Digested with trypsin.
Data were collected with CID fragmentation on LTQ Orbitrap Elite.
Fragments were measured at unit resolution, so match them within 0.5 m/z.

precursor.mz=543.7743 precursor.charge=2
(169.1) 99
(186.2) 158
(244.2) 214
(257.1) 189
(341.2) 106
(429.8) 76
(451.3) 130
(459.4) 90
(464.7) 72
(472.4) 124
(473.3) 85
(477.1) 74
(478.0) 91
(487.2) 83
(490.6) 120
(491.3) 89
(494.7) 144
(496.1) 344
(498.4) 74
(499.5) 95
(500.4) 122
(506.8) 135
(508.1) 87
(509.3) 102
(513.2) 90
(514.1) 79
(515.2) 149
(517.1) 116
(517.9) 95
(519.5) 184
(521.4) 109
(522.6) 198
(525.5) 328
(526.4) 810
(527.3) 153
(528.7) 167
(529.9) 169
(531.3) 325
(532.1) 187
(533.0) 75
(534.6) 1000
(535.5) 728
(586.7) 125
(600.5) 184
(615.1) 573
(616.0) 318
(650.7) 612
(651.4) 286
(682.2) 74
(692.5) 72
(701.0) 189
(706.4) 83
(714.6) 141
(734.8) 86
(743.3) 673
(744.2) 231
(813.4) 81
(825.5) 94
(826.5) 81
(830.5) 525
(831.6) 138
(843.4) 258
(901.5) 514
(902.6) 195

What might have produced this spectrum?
{"GQASE(+14.02)QDLPK": "90%"}

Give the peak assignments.
y2 244.2, y4 472.4, y6 743.3, y7 830.5, y8 901.5, y8^2 451.3, b2 186.2, b3 257.1, b5 487.2, b8 843.4, y7-NH3 813.4, b2-NH3 169.1, prec-H2O^2 534.6, y6 isotope 744.2, y7 isotope 831.6, y8 isotope 902.6

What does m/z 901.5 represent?
m/z 901.5 is y8: the last 8 residues (ASEQDLPK), charge 1+.

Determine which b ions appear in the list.
b2, b3, b5 and b8.

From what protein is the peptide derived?
ABC transporter permease (SAMEA1710456_00782, A0AAX3GWS4), residues 232 to 241; the same sequence is also encoded elsewhere (other genes: 2).

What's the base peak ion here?
m/z 534.6 = prec-H2O^2; the whole peptide after loss of water.